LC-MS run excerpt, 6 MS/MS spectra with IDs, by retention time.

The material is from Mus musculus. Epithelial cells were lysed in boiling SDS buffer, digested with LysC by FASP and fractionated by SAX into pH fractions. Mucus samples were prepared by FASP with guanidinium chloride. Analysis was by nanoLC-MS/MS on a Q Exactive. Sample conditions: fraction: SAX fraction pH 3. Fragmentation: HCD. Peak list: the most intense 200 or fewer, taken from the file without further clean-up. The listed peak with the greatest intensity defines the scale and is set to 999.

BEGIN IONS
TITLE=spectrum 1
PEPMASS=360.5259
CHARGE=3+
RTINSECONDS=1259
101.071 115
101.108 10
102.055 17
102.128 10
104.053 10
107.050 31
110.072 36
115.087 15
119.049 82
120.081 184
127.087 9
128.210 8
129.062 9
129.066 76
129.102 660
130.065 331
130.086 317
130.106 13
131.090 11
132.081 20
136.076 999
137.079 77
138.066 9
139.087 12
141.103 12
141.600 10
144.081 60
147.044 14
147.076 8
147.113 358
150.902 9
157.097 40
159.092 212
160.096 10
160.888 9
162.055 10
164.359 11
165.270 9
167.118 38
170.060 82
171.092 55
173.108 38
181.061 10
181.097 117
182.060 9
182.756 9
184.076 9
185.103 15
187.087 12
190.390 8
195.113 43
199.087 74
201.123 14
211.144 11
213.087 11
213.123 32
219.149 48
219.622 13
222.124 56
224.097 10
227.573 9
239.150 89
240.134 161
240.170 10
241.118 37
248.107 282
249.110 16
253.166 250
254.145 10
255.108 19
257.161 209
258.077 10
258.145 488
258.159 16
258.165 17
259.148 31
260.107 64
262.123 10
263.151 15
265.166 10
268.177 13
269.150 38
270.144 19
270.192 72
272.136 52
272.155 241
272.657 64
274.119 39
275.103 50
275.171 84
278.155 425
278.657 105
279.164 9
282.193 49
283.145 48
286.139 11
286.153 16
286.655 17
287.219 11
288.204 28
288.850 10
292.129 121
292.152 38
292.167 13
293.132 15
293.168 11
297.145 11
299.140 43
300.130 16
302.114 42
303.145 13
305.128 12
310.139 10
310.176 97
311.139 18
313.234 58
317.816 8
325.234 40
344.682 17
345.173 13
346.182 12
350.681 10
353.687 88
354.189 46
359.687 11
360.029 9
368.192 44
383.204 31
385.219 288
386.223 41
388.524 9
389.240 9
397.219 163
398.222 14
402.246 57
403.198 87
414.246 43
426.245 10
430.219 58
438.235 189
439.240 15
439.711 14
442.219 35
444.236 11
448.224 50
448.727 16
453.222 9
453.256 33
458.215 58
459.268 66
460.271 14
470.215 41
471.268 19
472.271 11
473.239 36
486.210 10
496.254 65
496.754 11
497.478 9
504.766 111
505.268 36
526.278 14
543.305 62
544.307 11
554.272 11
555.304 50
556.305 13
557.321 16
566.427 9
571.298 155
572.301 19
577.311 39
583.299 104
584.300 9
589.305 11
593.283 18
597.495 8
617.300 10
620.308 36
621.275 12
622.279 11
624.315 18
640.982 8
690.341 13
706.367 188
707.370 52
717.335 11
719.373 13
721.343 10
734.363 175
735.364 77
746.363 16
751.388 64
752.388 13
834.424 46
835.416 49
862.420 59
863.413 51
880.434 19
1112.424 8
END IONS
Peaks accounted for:
- y1 +K, 147.113
- y3 +GA, 275.171
- y4 +Y, 438.235
- y4²⁺, 219.622
- y7²⁺ +RNG, 383.204
- b2 +VT, 201.123
- b3 +G, 258.145
- b5 +GR, 471.268
- b8²⁺ +NGY, 403.198
- b9 +G, 862.420
- y1-H2O, 129.102
- y1-NH3, 130.086
- y3-H2O, 257.161
- b3-H2O, 240.134
- b5-H2O, 453.256
- a9, 834.424
- int. YGA, 292.129
- imm K, 101.108
- imm Y, 136.076
- y1-H2O 13C, 130.106
- y1-NH3 13C, 131.090
- imm Y 13C, 137.079
- b3 13C, 259.148
- int. YGA 13C, 293.132
- y4 13C, 439.240
- b5 13C, 472.271
Potential peptides: {"VTGGRNGYGAK": 0.98}
Molecular formula: C45H74N16O15
Cleavages seen: 8 of 10
Measured neutral mass: 1078.556 Da
Order not shown by the fragments: V1-T2, N6-G7

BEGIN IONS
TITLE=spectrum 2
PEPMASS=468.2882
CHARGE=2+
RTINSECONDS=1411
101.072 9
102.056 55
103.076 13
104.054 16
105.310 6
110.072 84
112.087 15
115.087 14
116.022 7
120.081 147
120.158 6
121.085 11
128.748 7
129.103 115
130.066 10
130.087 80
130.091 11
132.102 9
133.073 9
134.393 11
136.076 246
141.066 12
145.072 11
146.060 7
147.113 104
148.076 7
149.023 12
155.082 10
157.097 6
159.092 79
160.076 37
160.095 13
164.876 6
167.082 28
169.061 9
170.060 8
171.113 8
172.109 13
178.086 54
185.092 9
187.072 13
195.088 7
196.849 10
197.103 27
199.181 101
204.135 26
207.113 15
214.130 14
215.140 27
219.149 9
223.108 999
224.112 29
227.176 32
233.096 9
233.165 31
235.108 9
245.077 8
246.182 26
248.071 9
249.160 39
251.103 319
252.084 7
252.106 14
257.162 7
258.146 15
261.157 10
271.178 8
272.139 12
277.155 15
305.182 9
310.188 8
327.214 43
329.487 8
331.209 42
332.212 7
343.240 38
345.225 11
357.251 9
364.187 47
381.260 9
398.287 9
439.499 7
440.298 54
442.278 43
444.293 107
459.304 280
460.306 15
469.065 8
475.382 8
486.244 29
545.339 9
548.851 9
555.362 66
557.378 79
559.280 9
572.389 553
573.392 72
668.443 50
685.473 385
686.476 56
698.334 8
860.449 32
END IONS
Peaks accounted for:
- y1 +K, 147.113
- y2 +V, 246.182
- y4 +GR, 459.304
- y5 +L, 572.389
- y6 +I, 685.473
- y6²⁺, 343.240
- b2 +SY, 251.103
- b3 +I, 364.187
- y1-H2O, 129.103
- y1-NH3, 130.087
- y4-NH3, 442.278
- y5-NH3, 555.362
- y6-NH3, 668.443
- b2-H2O, 233.096
- a2, 223.108
- int. LG, 171.113
- int. IL-CO, 199.181
- int. GR, 214.130
- int. IL, 227.176
- int. YI-CO, 249.160
- int. YI, 277.155
- int. LGR, 327.214
- int. ILGR, 440.298
- imm R-NH3, 112.087
- imm Y, 136.076
- a2 13C, 224.112
- b2 13C, 252.106
- y4 13C, 460.306
- y5 13C, 573.392
- y6 13C, 686.476
Potential peptides: {"SYILGRVK": 0.99}
Molecular formula: C43H74N12O11
Cleavages seen: 5 of 7
Measured neutral mass: 934.562 Da
Order not shown by the fragments: S1-Y2, G5-R6

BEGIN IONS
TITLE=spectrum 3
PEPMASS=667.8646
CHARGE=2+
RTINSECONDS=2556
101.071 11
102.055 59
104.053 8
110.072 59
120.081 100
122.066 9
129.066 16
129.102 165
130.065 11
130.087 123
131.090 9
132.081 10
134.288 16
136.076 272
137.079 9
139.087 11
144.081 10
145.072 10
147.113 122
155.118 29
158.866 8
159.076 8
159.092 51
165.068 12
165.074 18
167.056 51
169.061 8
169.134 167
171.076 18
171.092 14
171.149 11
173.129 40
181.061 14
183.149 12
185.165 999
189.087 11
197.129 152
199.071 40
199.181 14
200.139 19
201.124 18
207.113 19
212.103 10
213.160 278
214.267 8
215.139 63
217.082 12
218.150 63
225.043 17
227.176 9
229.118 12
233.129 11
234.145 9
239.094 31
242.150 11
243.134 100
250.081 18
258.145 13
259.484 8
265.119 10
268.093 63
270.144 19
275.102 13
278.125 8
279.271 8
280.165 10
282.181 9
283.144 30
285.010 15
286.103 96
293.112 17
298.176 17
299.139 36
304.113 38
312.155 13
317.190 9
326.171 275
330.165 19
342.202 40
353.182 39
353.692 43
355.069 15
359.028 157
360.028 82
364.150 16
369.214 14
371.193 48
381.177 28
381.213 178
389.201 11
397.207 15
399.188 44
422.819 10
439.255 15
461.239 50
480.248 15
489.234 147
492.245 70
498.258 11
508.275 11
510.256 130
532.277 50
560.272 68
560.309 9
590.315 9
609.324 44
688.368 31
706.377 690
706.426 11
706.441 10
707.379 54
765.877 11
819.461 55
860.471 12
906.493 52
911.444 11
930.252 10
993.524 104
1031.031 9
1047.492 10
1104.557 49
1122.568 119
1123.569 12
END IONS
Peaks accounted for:
- y1 +K, 147.113
- y2 +A, 218.150
- y3 +Y, 381.213
- y4 +E, 510.256
- y5 +V, 609.324
- y6 +P, 706.377
- y6²⁺, 353.692
- y7 +I, 819.461
- y8 +S, 906.493
- y9 +S, 993.524
- y10 +E, 1122.568
- b2 +VI, 213.160
- b3 +E, 342.202
- y1-H2O, 129.102
- y1-NH3, 130.087
- y2-H2O, 200.139
- y2-NH3, 201.124
- y4-H2O, 492.245
- y6-H2O, 688.368
- y10-H2O, 1104.557
- b5-H2O, 498.258
- a2, 185.165
- int. PV-CO, 169.134
- int. ES-CO, 189.087
- int. PV, 197.129
- int. ES-H2O, 199.071
- int. IE-CO, 215.139
- int. ES, 217.082
- int. VE, 229.118
- int. IE, 243.134
- int. EY-CO, 265.119
- int. EY-H2O, 275.102
- int. SIP-H2O, 280.165
- int. ESS-H2O, 286.103
- int. EY, 293.112
- int. SIP, 298.176
- int. ESS, 304.113
- int. IES-H2O, 312.155
- int. PVE, 326.171
- int. IES, 330.165
- int. EYA, 364.150
- int. IPVE, 439.255
- int. PVEY, 489.234
- int. PVEYA, 560.272
- imm E, 102.055
- imm Y, 136.076
- y1-NH3 13C, 131.090
- imm Y 13C, 137.079
- y6 13C, 707.379
- y10 13C, 1123.569
Potential peptides: {"VIESSIPVEYAK": 0.99}
Molecular formula: C61H99N13O20
Cleavages seen: 10 of 11
Measured neutral mass: 1333.715 Da
Order not shown by the fragments: V1-I2

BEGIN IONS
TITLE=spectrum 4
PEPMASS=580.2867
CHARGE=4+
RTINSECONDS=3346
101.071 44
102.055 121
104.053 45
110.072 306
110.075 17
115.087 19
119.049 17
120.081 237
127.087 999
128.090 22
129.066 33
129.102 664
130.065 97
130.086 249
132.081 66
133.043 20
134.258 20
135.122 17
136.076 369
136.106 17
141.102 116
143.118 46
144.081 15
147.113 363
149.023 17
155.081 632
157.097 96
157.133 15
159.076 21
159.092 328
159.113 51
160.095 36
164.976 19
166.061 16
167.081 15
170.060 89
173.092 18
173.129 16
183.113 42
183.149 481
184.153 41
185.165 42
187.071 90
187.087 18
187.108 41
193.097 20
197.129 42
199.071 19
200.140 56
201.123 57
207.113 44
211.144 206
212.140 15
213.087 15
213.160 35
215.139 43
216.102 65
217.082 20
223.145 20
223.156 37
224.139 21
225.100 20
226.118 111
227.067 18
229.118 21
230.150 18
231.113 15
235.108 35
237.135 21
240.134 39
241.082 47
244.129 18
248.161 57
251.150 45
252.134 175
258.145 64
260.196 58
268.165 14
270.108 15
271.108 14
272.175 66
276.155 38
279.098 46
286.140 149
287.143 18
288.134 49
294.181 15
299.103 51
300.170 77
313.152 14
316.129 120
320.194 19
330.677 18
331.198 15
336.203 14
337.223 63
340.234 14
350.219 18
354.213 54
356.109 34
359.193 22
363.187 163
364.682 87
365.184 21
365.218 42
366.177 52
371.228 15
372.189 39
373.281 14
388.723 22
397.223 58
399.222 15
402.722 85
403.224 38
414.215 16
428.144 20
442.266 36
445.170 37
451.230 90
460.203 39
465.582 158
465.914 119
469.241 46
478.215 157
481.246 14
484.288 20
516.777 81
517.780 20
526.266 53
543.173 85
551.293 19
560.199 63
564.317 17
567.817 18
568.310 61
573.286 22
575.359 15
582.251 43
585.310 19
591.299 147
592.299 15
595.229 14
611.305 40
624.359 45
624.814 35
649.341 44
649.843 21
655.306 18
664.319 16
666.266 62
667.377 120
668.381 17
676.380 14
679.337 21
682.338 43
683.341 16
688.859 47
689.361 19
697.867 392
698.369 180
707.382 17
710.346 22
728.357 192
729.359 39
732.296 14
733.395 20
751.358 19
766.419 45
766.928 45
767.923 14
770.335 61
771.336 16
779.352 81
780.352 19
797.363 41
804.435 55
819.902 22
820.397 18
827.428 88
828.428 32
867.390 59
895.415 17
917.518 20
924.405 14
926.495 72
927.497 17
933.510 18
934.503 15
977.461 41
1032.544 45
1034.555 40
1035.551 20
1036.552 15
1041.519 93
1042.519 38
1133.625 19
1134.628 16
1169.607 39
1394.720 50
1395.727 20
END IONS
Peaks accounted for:
- y1 +K, 147.113
- y2 +E, 276.155
- y3 +S, 363.187
- y4 +D, 478.215
- y5 +I, 591.299
- y6 +H, 728.357
- y6²⁺, 364.682
- y7 +V, 827.428
- y7²⁺, 414.215
- y8 +V, 926.495
- y9 +D, 1041.519
- y10 +K, 1169.607
- y10²⁺, 585.310
- y12²⁺ +GA, 649.341
- y13 +P, 1394.720
- y13²⁺, 697.867
- y13³⁺, 465.582
- y15²⁺ +ED, 819.902
- y17²⁺ +WE, 977.461
- b2 +GP, 155.081
- b3 +P, 252.134
- b4 +L, 365.218
- b5 +W, 551.293
- b8 +EED, 924.405
- y1-H2O, 129.102
- y1-NH3, 130.086
- y2-H2O, 258.145
- y3-H2O²⁺, 173.092
- y4-H2O, 460.203
- y5-H2O, 573.286
- y6-H2O, 710.346
- y13-H2O²⁺, 688.859
- a2, 127.087
- a3, 224.139
- a4, 337.223
- int. GA-CO, 101.071
- int. GA, 129.066
- int. PL-CO, 183.149
- int. SE-H2O, 199.071
- int. AK, 200.140
- int. ID-CO, 201.123
- int. PL, 211.144
- int. DP, 213.087
- int. SE, 217.082
- int. HI-CO, 223.156
- int. PGA, 226.118
- int. ID, 229.118
- int. VH, 237.135
- int. KD, 244.129
- int. HI, 251.150
- int. DPG, 270.108
- int. LW-CO, 272.175
- int. WE-CO, 288.134
- int. LW, 300.170
- int. WE, 316.129
- int. VVH, 336.203
- int. VHI, 350.219
- int. PGAK, 354.213
- int. HID, 366.177
- int. GAKD, 372.189
- int. PLW, 397.223
- int. KDVV, 442.266
- int. WEE, 445.170
- int. DVVH, 451.230
- int. PGAKD, 469.241
- int. PLWE, 526.266
- int. WEED, 560.199
- int. PGAKDV, 568.310
- int. PLWEE, 655.306
- int. PLWEED, 770.335
- imm E, 102.055
- imm H, 110.072
- imm W, 159.092
- a2 13C, 128.090
- imm W 13C, 160.095
- int. PL-CO 13C, 184.153
- y6²⁺ 13C, 365.184
- y13³⁺ 13C, 465.914
- y5 13C, 592.299
- y12²⁺ 13C, 649.843
- y13-H2O²⁺ 13C, 689.361
- y13²⁺ 13C, 698.369
- y6 13C, 729.359
- int. PLWEED 13C, 771.336
- y15²⁺ 13C, 820.397
- y7 13C, 828.428
- y8 13C, 927.497
- y9 13C, 1042.519
- y13 13C, 1395.727
Potential peptides: {"GPPLWEEDPGAKDVVHIDSEK": 0.99}
Molecular formula: C103H156N26O35
Cleavages seen: 17 of 20
Measured neutral mass: 2317.118 Da
Order not shown by the fragments: G1-P2, E7-D8, G10-A11

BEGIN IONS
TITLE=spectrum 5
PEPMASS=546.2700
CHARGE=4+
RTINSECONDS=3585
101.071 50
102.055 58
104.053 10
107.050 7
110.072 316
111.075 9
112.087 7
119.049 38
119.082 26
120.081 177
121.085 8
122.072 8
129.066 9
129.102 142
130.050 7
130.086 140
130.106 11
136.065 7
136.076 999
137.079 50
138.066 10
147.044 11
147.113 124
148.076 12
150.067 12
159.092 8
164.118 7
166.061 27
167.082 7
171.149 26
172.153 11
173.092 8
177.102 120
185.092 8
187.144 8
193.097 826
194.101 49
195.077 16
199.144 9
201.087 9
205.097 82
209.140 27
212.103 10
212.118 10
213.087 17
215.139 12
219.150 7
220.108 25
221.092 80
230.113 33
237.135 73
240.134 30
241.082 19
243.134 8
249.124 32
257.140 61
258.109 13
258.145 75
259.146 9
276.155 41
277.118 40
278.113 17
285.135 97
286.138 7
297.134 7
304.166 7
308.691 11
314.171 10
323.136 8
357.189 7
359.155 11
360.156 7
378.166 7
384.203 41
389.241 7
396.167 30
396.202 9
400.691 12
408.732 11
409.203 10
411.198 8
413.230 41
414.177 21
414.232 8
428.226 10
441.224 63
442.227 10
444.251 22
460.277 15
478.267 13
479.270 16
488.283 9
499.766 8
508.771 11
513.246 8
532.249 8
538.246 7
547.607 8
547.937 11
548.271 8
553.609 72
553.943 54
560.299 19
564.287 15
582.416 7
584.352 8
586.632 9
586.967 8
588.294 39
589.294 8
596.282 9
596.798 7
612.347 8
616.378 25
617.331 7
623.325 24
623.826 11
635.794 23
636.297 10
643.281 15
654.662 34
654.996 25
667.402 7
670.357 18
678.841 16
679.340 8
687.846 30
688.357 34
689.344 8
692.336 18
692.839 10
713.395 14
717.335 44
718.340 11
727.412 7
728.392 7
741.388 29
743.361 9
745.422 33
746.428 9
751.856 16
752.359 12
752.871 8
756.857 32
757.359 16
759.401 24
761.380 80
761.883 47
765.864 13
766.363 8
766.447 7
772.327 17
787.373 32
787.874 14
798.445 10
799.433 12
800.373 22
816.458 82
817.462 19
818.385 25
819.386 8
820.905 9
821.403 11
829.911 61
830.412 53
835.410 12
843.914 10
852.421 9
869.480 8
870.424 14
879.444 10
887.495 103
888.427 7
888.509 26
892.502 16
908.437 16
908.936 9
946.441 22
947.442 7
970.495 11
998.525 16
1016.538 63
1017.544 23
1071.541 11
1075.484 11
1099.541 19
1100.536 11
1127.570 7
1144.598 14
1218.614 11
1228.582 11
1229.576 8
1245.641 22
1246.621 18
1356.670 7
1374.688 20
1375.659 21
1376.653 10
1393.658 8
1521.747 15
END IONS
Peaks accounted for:
- y1 +K, 147.113
- y2 +E, 276.155
- y3 +I, 389.241
- y4 +A, 460.277
- y5 +R, 616.378
- y5²⁺, 308.691
- y6 +E, 745.422
- y7 +A, 816.458
- y7²⁺, 408.732
- y8 +A, 887.495
- y8²⁺, 444.251
- y9 +E, 1016.538
- y9²⁺, 508.771
- y10 +Q, 1144.598
- y11 +T, 1245.641
- y11²⁺, 623.325
- y12 +E, 1374.688
- y12²⁺, 687.846
- y13 +F, 1521.747
- y13²⁺, 761.380
- y14²⁺ +H, 829.911
- y14³⁺, 553.609
- y15²⁺ +V, 879.444
- y15³⁺, 586.632
- y17³⁺ +GF, 654.662
- b2 +GY, 221.092
- b3 +G, 278.113
- y1-H2O, 129.102
- y1-NH3, 130.086
- y2-H2O, 258.145
- y6-H2O, 727.412
- y6-NH3, 728.392
- y7-H2O, 798.445
- y7-NH3, 799.433
- y8-H2O, 869.480
- y9-H2O, 998.525
- y9-H2O²⁺, 499.766
- y10-NH3, 1127.570
- y10-NH3²⁺, 564.287
- y12-H2O, 1356.670
- y12-H2O²⁺, 678.841
- y13-NH3²⁺, 752.871
- y14-H2O²⁺, 820.905
- y14-NH3²⁺, 821.403
- a2, 193.097
- int. EA-CO, 173.092
- int. GF-CO, 177.102
- int. EA, 201.087
- int. GF, 205.097
- int. VH-CO, 209.140
- int. TQ-H2O, 212.103
- int. IE-CO, 215.139
- int. TQ, 230.113
- int. VH, 237.135
- int. IE, 243.134
- int. FE-CO, 249.124
- int. HF-CO, 257.140
- int. QE, 258.109
- int. FE, 277.118
- int. HF, 285.135
- int. GFV, 304.166
- int. AIE, 314.171
- int. AER, 357.189
- int. ETQ, 359.155
- int. FET-H2O, 360.156
- int. FET, 378.166
- int. FVH, 384.203
- int. HFE-H2O, 396.167
- int. HFE, 414.177
- int. AAER, 428.226
- int. GFVH, 441.224
- int. VHFE, 513.246
- imm Q, 101.071
- imm E, 102.055
- imm H, 110.072
- imm R-NH3, 112.087
- imm F, 120.081
- imm Y, 136.076
- imm H 13C, 111.075
- imm F 13C, 121.085
- y1-H2O 13C, 130.106
- imm Y 13C, 137.079
- a2 13C, 194.101
- y2-H2O 13C, 259.146
- int. HF 13C, 286.138
- int. GFVH 13C, 442.227
- y14³⁺ 13C, 553.943
- y15³⁺ 13C, 586.967
- y11²⁺ 13C, 623.826
- y17³⁺ 13C, 654.996
- y12-H2O²⁺ 13C, 679.340
- y6 13C, 746.428
- y13²⁺ 13C, 761.883
- y7 13C, 817.462
- y14²⁺ 13C, 830.412
- y9 13C, 1017.544
Potential peptides: {"GYGFVHFETQEAAERAIEK": 0.99}
Molecular formula: C98H144N26O31
Cleavages seen: 17 of 18
Measured neutral mass: 2181.051 Da
Order not shown by the fragments: G1-Y2

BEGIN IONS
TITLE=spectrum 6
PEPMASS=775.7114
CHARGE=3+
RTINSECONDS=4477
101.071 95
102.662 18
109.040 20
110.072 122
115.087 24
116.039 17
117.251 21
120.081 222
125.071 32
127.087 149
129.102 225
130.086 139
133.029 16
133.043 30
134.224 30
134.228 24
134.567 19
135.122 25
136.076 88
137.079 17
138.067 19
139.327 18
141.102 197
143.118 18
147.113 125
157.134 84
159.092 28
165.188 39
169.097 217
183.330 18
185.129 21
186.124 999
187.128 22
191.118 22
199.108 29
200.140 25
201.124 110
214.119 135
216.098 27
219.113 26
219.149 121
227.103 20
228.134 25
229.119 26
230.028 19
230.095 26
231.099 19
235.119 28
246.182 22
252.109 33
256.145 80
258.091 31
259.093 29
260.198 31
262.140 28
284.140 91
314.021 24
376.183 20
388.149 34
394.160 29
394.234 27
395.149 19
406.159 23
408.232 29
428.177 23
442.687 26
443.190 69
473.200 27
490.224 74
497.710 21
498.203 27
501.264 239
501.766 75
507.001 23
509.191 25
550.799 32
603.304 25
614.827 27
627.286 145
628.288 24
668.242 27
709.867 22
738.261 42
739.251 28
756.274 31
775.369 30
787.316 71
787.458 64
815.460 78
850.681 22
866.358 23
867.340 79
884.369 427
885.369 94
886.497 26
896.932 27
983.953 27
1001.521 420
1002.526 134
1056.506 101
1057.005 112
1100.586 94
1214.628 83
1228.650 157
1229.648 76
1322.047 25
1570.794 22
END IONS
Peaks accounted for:
- y1 +K, 147.113
- y2 +D, 262.140
- y3 +N, 376.183
- y4 +N, 490.224
- y5 +H, 627.286
- y6 +C[Carbamidomethyl], 787.316
- y6²⁺, 394.160
- y7 +P, 884.369
- y7²⁺, 442.687
- y17²⁺, 1056.506
- b2 +NV, 214.119
- b10, 1214.628
- y1-H2O, 129.102
- y1-NH3, 130.086
- y4-NH3, 473.200
- y7-H2O, 866.358
- y7-NH3, 867.340
- y8-H2O²⁺, 497.710
- y8-NH3²⁺, 498.203
- a2, 186.124
- int. LA-CO, 157.134
- int. LA, 185.129
- int. VQ-CO, 200.140
- int. VQ, 228.134
- int. PC[Carbamidomethyl]-CO, 230.095
- int. HN, 252.109
- int. PW-CO, 256.145
- int. PC[Carbamidomethyl], 258.091
- int. PW, 284.140
- int. PC[Carbamidomethyl]H, 395.149
- int. PC[Carbamidomethyl]HN, 509.191
- int. PWYR, 603.304
- int. PC[Carbamidomethyl]HNND, 738.261
- int. PWYRVL, 815.460
- imm Q, 101.071
- imm H, 110.072
- imm C(cam), 133.043
- imm Y, 136.076
- imm W, 159.092
- imm Y 13C, 137.079
- a2 13C, 187.128
- y5 13C, 628.288
- y7 13C, 885.369
- y17²⁺ 13C, 1057.005
Potential peptides: {"NVPWYRVLADVQPC[Carbamidomethyl]HNNDK": 0.99}
Molecular formula: C102H153N31O30S
Cleavages seen: 9 of 18
Measured neutral mass: 2324.112 Da
Order not shown by the fragments: N1-V2, P3-D10, V11-Q12